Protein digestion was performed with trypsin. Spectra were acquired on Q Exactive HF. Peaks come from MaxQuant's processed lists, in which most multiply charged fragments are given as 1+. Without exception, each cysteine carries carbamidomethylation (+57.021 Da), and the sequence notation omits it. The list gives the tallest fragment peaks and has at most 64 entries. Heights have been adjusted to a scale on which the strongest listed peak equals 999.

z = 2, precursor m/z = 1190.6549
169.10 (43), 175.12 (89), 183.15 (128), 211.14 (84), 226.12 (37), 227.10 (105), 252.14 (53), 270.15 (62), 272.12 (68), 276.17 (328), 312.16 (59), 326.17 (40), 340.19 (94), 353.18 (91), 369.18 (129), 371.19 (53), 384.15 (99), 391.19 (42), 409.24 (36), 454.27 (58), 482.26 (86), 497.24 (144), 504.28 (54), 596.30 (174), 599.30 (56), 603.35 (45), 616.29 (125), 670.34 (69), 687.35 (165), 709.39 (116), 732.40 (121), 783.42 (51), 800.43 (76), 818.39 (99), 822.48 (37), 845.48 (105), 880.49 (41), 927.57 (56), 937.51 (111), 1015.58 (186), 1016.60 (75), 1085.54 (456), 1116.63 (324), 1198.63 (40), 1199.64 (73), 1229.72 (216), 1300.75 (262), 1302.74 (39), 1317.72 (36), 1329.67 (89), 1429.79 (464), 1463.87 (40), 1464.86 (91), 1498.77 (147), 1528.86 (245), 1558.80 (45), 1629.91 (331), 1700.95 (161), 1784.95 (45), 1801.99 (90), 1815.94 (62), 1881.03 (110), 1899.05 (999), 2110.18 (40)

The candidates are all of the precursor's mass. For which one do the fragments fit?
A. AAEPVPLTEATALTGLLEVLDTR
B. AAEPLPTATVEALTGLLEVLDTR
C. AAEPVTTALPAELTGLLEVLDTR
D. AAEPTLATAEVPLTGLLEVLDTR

Result: B, AAEPLPTATVEALTGLLEVLDTR.

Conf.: confident
Explained peaks:
* 175.12 = y1
* 183.15 = internal-PL-28
* 211.14 = internal-PL
* 227.10 = internal-EP
* 252.14 = internal-PTA-18
* 270.15 = internal-PTA
* 272.12 = b3
* 276.17 = y2
* 340.19 = internal-EPL
* 369.18 = b4
* 371.19 = internal-PTAT
* 391.19 = y3
* 409.24 = internal-PLPT
* 482.26 = b5
* 504.28 = y4
* 599.30 = internal-PTATVE
* 603.35 = y5
* 732.40 = y6
* 845.48 = y7
* 1015.58 = y9
* 1116.63 = y10
* 1229.72 = y11
* 1300.75 = y12
* 1429.79 = y13
* 1528.86 = y14
* 1629.91 = y15
* 1700.95 = y16
* 1801.99 = y17
* 1881.03 = y18-18
* 1899.05 = y18